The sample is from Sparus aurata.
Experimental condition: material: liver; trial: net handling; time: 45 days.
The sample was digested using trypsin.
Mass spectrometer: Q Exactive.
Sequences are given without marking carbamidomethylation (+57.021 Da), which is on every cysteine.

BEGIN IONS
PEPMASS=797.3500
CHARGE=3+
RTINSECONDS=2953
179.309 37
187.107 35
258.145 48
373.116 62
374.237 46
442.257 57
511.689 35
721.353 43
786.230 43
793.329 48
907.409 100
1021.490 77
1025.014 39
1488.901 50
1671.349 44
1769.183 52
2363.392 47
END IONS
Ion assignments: 907.409 (y16++), 1021.490 (y9), 373.116 (int(CPD)), 258.145 (y2-NH3), 374.237 (y3), 721.353 (y13++), 187.107 (b2)
Hits:
1. VSETCPDCPSHVAFDNAEVQK: probable
Mods: only the fixed ones | Chemical formula: C99H152N28O37S2 | Calculated mass: 2389.0315 Da | Protein: Fetuin B (LOC115591718, A0A671VS13) | Position in protein: 228-248 | Species: Sparus aurata | Neutral mass: 2389.028 Da | Order not shown by the fragments: V1-S2, E3-C5, P6-C8, P9-V12, A13-E18, V19-K21